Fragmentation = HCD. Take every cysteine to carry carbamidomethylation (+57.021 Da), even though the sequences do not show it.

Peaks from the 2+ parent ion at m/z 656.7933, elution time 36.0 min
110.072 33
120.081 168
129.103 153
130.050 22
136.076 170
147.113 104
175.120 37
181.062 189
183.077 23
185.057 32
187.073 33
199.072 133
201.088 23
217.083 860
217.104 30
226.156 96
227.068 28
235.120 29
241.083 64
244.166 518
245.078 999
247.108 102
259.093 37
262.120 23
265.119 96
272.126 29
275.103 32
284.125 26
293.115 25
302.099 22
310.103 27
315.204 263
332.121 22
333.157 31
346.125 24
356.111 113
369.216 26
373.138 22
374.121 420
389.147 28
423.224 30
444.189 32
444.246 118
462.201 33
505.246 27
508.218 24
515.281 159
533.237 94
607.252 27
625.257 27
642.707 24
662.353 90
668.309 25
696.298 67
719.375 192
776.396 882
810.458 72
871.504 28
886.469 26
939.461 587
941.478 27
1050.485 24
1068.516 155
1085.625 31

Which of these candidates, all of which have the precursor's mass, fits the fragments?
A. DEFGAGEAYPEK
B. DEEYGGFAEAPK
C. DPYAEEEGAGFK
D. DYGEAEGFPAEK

DEEYGGFAEAPK, candidate B. Matched b and y fragment ions: 3 for A, 11 for B, 1 for C and 2 for D.

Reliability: almost certain
Matched peaks:
y1: 147.11
y2: 244.17
y3: 315.20
y4: 444.25
y5: 515.28
y6: 662.35
y7: 719.38
y8: 776.40
y9: 939.46
b2: 245.08
b3: 374.12
y1-H2O: 129.10
y2-H2O: 226.16
y10-H2O: 1050.49
b2-H2O: 227.07
b3-H2O: 356.11
a2: 217.08
a3: 346.13
int(AE-H2O): 183.08
int(AE): 201.09
int(EE-H2O): 241.08
int(EE): 259.09
int(GGF): 262.12
int(EY-CO): 265.12
int(AEA): 272.13
int(EY-H2O): 275.10
int(EY): 293.12
int(GGFA): 333.16
imm F: 120.08
imm Y: 136.08